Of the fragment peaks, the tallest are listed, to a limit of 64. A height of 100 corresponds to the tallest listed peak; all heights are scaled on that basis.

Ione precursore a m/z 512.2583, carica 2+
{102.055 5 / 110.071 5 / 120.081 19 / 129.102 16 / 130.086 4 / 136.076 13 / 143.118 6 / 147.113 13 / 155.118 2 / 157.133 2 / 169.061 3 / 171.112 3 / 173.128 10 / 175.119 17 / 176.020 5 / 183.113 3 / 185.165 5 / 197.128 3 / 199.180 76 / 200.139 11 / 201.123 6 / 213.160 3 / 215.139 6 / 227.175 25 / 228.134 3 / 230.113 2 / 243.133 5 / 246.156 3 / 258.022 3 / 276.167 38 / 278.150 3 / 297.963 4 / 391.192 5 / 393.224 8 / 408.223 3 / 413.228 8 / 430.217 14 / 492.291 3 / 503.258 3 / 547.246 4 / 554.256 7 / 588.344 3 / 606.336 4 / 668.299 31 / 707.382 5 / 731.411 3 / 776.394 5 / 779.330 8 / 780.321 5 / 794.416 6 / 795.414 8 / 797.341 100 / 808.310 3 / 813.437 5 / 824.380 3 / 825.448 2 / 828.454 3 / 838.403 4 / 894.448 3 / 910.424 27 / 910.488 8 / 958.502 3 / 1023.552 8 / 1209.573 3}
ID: LLENYDTR - 99%
Molecular formula: C44H70N12O16 | Theoretical neutral mass: 1022.5033 Da | Mass error: -1.2 ppm | Bonds covered: 7 of 7 | Neutral mass: 1022.502 Da | Residues the ladder does not order: none
Labelled peaks:
{102.055 5 (imm E) / 110.071 5 (none) / 120.081 19 (none) / 129.102 16 (none) / 130.086 4 (none) / 136.076 13 (imm Y) / 143.118 6 (none) / 147.113 13 (none) / 155.118 2 (none) / 157.133 2 (none) / 169.061 3 (none) / 171.112 3 (none) / 173.128 10 (none) / 175.119 17 (y(1)) / 176.020 5 (none) / 183.113 3 (none) / 185.165 5 (none) / 197.128 3 (none) / 199.180 76 (a(2)) / 200.139 11 (none) / 201.123 6 (none) / 213.160 3 (none) / 215.139 6 (internal LE-28) / 227.175 25 (b(2)) / 228.134 3 (none) / 230.113 2 (none) / 243.133 5 (internal LE) / 246.156 3 (none) / 258.022 3 (none) / 276.167 38 (y(2)) / 278.150 3 (none) / 297.963 4 (none) / 391.192 5 (y(3)) / 393.224 8 (none) / 408.223 3 (none) / 413.228 8 (none) / 430.217 14 (none) / 492.291 3 (none) / 503.258 3 (none) / 547.246 4 (none) / 554.256 7 (y(4)) / 588.344 3 (none) / 606.336 4 (none) / 668.299 31 (y(5)) / 707.382 5 (none) / 731.411 3 (none) / 776.394 5 (none) / 779.330 8 (y(6)-18) / 780.321 5 (y(6)-17) / 794.416 6 (none) / 795.414 8 (none) / 797.341 100 (y(6)) / 808.310 3 (none) / 813.437 5 (none) / 824.380 3 (none) / 825.448 2 (none) / 828.454 3 (none) / 838.403 4 (none) / 894.448 3 (none) / 910.424 27 (y(7)) / 910.488 8 (none) / 958.502 3 (none) / 1023.552 8 (none) / 1209.573 3 (none)}

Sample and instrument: Organism: Nicotiana benthamiana. Digest: trypsin. Processing: isotope clusters collapsed and converted to charge 1; other peaks left as measured.